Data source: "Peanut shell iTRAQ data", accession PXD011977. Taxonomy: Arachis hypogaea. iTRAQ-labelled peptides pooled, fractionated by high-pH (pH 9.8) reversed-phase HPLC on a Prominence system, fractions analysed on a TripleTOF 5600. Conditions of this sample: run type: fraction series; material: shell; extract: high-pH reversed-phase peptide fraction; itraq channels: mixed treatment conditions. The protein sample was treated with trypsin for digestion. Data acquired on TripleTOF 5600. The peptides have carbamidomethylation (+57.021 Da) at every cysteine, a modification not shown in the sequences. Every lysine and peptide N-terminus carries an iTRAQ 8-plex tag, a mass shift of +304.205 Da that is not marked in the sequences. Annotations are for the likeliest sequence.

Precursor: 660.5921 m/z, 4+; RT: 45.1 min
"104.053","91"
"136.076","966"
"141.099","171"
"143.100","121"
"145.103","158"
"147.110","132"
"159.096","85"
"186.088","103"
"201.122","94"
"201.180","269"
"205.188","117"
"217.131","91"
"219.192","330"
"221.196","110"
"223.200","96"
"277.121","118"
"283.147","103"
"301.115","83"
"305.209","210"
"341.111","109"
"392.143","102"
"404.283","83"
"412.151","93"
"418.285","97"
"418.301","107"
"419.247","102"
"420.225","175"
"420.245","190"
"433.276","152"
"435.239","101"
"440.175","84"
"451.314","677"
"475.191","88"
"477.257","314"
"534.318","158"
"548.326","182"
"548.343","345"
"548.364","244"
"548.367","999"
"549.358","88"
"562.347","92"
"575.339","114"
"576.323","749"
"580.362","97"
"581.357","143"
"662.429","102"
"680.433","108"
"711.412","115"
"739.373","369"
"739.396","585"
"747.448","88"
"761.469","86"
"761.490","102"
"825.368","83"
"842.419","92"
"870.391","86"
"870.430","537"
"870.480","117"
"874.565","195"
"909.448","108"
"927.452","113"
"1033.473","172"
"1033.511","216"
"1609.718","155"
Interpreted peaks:
ion	m/z
imm. M	104.053
imm. Y	136.076
internal NA	186.088
internal DNA	301.115
internal FED	392.143
b1	420.245
y1	451.314
b2	477.257
a3	548.343
y2	548.367
b3	576.323
b4	739.396
y4	761.490
b5	870.430
y5	874.565
b6	1033.511
b11	1609.718
Matches: {"DGVYMYFEDNAGVIVNPK": 0.99}
Theoretical neutral mass: 2638.3562 Da
Mass error: -6.4 ppm
Intensity explained: 51%
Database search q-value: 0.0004